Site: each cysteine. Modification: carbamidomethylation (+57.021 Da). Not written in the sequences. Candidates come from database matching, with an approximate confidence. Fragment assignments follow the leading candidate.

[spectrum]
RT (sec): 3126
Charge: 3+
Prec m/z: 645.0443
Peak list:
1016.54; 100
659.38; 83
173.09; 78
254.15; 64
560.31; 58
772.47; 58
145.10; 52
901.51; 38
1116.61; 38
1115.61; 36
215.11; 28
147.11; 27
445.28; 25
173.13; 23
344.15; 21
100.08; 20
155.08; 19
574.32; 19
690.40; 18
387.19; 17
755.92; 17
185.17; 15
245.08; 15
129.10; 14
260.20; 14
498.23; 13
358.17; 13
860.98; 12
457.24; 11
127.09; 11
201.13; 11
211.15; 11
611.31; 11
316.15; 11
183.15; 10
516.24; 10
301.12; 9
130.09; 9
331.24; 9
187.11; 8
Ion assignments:
mz,ion
185.17,a2
690.40,y6
755.92,y13 2+
860.98,y15 2+
901.51,y16-H2O 2+
1016.54,y9-NH3
1115.61,b10
1116.61,b10 M+1
Rank 1: LVPLINSYQSKPGTFLR 90%
Chemical formula: C90H145N23O24
Precursor mass error: +14.4 ppm
Matched intensity: 26%
Cleavages seen: 4 of 16
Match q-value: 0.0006
Organism: Carnobacterium maltaromaticum
Observed mass: 1932.111 Da
Order not shown by the fragments: L1-V2, P3-L4, I5-S10, P12-R17

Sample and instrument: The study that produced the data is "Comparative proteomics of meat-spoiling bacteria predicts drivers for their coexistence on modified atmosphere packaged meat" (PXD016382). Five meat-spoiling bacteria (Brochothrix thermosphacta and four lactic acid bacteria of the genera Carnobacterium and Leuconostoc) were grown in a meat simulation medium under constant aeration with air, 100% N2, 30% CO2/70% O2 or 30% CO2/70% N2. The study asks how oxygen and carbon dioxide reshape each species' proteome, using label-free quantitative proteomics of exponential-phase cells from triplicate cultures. Conditions of this sample: material: bacterial cells; medium: meat simulation medium; time: exponential growth phase. Proteolytic enzyme: trypsin. Fragmentation was carried out by HCD, with Q Exactive HF-X as the instrument.